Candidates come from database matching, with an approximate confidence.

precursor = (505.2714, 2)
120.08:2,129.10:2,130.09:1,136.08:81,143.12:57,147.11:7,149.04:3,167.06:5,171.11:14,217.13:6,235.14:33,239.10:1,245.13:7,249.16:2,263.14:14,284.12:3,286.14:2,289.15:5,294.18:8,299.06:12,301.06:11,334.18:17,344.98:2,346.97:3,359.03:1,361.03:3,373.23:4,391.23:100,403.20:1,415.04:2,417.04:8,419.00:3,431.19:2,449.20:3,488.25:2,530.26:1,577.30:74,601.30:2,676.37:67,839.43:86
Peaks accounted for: immonium F = 120.08 | y_1-H2O = 129.10 | y_1-NH3 = 130.09 | immonium Y = 136.08 | a_2 = 143.12 | y_1 = 147.11 | b_2 = 171.11 | PF-CO internal = 217.13 | YV-CO internal = 235.14 | PF internal = 245.13 | YV internal = 263.14 | ADP internal = 284.12 | VAD internal = 286.14 | y_5 2+ = 289.15 | y_2 = 294.18 | b_3 = 334.18 | y_3-H2O = 373.23 | y_3 = 391.23 | ADPF internal = 431.19 | YVAD internal = 449.20 | y_4-H2O = 488.25 | y_5 = 577.30 | b_6-H2O = 601.30 | y_6 = 676.37 | y_7 = 839.43
Sequence: GLYVADPFK
Certainty: 99%
Modifications: none; Chemical formula: C49H72N10O13; Matched intensity: 91%; Backbone bonds with an ion: 6 of 8; From protein: Renin receptor (LOC113496332, A0A7E5VSQ5); Taxon: Trichoplusia ni; Stretches of unproven order: G1-L2, A5-D6

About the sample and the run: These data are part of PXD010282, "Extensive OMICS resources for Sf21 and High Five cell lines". Organisms in this study: Spodoptera frugiperda and Trichoplusia ni. Conditions of this sample: strain: High Five; material: cells; extract: tryptic peptides, high pH reversed-phase prefractionated; method: MaxQuant Andromeda peak list, HCD FTMS. Cleaved with trypsin. Peaks come from MaxQuant's processed lists, in which most multiply charged fragments are given as 1+.